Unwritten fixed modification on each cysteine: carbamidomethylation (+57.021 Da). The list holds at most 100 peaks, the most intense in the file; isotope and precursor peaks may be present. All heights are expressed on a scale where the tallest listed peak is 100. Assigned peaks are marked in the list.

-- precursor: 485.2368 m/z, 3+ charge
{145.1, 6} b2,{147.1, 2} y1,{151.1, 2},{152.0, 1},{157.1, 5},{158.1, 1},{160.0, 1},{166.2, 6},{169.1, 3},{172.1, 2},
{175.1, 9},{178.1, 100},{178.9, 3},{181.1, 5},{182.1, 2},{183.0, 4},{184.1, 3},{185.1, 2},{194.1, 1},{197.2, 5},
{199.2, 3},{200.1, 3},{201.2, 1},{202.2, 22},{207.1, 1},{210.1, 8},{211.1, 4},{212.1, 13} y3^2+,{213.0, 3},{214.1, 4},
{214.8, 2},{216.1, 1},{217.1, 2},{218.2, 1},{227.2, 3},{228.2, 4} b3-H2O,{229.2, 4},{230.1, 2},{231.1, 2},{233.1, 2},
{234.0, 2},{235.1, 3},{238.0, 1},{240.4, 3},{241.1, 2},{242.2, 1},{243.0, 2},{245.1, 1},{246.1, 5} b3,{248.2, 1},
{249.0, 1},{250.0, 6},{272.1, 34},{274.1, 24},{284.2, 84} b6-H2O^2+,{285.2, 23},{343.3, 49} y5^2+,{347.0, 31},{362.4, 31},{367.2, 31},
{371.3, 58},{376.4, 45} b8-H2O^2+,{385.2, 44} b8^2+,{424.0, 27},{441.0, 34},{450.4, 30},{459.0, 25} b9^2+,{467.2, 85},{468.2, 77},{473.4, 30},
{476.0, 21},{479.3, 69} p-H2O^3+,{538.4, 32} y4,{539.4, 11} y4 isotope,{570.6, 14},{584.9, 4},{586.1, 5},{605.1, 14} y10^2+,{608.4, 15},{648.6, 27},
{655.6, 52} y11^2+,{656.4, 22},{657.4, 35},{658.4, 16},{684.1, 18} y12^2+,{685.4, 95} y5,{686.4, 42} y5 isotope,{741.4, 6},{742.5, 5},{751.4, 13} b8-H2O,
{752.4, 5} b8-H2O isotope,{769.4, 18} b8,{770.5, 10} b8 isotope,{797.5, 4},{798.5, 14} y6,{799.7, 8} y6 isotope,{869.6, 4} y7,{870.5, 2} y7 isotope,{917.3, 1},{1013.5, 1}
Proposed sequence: SGTSHDAIFS(fo)IYK
Estimated confidence: 90%
PTMs: formylation on S10; Chemical formula: C65H96N16O22; Calculated mass: 1452.6885 Da; Intensity explained: 42%; Source protein: Transcription regulatory protein SNF12 (SNF12, P53628); Protein's organism: Saccharomyces cerevisiae; Residues whose order the peaks leave open: S4-D6, I11-Y12

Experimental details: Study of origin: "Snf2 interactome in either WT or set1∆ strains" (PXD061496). The sample was sourced from Saccharomyces cerevisiae. Proteolytic enzyme: trypsin. Instrument: Orbitrap Fusion. The fragment scans are low resolution (about ±0.5 m/z).